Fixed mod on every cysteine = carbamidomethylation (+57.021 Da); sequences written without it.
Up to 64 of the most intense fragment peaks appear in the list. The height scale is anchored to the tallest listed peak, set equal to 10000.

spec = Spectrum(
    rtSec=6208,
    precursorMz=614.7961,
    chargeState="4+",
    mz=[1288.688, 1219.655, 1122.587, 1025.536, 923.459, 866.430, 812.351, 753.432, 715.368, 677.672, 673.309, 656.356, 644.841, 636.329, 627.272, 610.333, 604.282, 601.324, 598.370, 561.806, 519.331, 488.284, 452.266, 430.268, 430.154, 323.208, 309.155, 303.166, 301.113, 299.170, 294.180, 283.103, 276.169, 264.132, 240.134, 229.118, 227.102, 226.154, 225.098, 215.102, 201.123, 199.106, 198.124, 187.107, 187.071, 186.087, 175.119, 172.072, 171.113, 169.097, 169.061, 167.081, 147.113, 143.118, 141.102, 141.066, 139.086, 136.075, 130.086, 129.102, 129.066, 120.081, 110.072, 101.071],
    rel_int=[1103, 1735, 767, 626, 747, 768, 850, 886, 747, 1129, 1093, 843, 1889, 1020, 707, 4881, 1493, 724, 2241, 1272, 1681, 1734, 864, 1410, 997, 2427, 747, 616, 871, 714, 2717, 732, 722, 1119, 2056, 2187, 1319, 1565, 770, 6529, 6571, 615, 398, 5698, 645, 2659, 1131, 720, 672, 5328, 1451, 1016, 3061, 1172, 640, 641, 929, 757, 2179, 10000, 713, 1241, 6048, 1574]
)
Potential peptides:
1) VDLGQNGEEKS(+79.97)PPNASHPPKFK	very strong, 99%
Calculated mass: 2455.1533 Da | Precursor mass error: +0.8 ppm | Cleavages seen: 7 of 21 | From protein: CapZ-interacting protein (RCSD1, Q6JBY9) | Residues: 58-79 | Taxon: Homo sapiens | Order not fixed by the main ion series: V1-D2, L3-S11, P13-S16, H17-P18, P19-K20
Matched peaks:
101.071	immonium Q
110.072	immonium H
120.081	immonium F
129.102	y1-18
130.086	y1-17
147.113	y1
187.107	a2
215.102	b2
276.169	y2-18
283.103	internal-NGE-18
294.180	y2
299.170	internal-LGQ
301.113	internal-NGE
309.155	internal-PPN
323.208	internal-PPK
430.154	internal-NGEE
519.331	y4
561.806	y10^2+
601.324	y11-18^2+
604.282	internal-PPNASH
610.333	y11^2+
644.841	y12-98^2+
753.432	y6
923.459	y17-98^2+
1219.655	y11
1288.688	y12-98

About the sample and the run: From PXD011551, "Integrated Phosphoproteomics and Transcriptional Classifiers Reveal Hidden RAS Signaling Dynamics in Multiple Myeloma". The origin of the sample is Homo sapiens. Sample details: health: multiple myeloma; strain: AMO-1; extract: phosphopeptide enrichment (Fe3+-IMAC). The enzyme used for digestion was trypsin. Instrument: Q Exactive Plus (fragmentation by HCD).